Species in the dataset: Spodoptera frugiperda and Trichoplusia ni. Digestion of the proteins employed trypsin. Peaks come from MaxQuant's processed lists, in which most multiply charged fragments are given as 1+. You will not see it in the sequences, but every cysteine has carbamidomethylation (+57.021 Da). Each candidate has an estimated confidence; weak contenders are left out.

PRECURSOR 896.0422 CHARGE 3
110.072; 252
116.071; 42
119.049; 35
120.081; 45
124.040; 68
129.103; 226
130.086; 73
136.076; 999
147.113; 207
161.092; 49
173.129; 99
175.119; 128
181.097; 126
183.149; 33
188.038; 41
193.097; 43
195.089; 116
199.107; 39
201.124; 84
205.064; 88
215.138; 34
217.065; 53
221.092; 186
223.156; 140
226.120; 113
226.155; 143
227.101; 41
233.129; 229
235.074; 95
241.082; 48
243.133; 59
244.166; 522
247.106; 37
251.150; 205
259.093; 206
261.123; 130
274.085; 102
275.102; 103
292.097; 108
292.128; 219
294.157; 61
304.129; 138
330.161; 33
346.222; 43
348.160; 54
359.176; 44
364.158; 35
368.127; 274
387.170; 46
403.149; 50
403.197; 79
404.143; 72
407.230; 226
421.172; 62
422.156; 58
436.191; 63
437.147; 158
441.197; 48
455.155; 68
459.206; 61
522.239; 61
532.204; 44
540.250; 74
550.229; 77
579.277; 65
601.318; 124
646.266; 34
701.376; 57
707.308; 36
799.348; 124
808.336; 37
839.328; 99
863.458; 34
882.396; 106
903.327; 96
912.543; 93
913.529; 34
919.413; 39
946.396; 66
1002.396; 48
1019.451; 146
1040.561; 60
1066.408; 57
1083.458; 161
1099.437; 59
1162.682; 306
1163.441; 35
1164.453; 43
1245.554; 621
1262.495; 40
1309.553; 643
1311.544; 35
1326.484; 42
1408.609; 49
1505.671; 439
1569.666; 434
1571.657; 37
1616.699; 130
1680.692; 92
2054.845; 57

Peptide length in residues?
It has 22 residues.

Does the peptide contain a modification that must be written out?
Yes, oxidation on M3 and oxidation on M15.

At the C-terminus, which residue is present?
The residue is lysine (K).

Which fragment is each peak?
* 110.072 = H immonium
* 129.103 = y(1)-H2O+
* 130.086 = y(1)-NH3+
* 136.076 = Y immonium
* 147.113 = y(1)+
* 193.097 = a(2)+
* 221.092 = b(2)+
* 226.155 = y(2)-H2O+
* 244.166 = y(2)+
* 274.085 = int. GM[+15.9949]S-H2O
* 292.097 = int. GM[+15.9949]S
* 304.129 = b(3)-CH4SO+
* 348.160 = int. M[+15.9949]SI
* 364.158 = int. PEH
* 368.127 = b(3)+
* 404.143 = int. EEY-H2O
* 407.230 = y(3)+
* 421.172 = int. EYQ
* 422.156 = int. EEY
* 437.147 = b(4)-H2O+
* 455.155 = b(4)+
* 459.206 = int. SIEE
* 550.229 = b(5)-H2O+
* 579.277 = y(5)+
* 646.266 = y(11)-H2O++
* 882.396 = y(8)-CH4SO+
* 946.396 = y(8)+
* 1019.451 = y(9)-CH4SO+
* 1083.458 = y(9)+
* 1099.437 = b(9)-H2O+
* 1245.554 = y(11)-CH4SO+
* 1309.553 = y(11)+
* 1408.609 = y(12)-CH4SO+
* 1505.671 = y(13)-CH4SO+
* 1569.666 = y(13)+
* 1680.692 = y(14)-NH3+

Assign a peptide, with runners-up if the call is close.
YGM[+15.9949]SIEEYQPYPEHM[+15.9949]GYGDYPK, probability 0.99

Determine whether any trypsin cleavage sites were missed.
Missed cleavages: none.

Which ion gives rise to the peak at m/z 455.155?
Identity of m/z 455.155: b(4)+ - the first 4 residues (YGMS), charge 1+.

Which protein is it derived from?
NADH dehydrogenase [ubiquinone] 1 beta subcomplex subunit 8, mitochondrial (LOC118262902, A0A2H1W0K5, Spodoptera frugiperda), residues 55 to 76.

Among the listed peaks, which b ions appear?
b2, b3 and b4.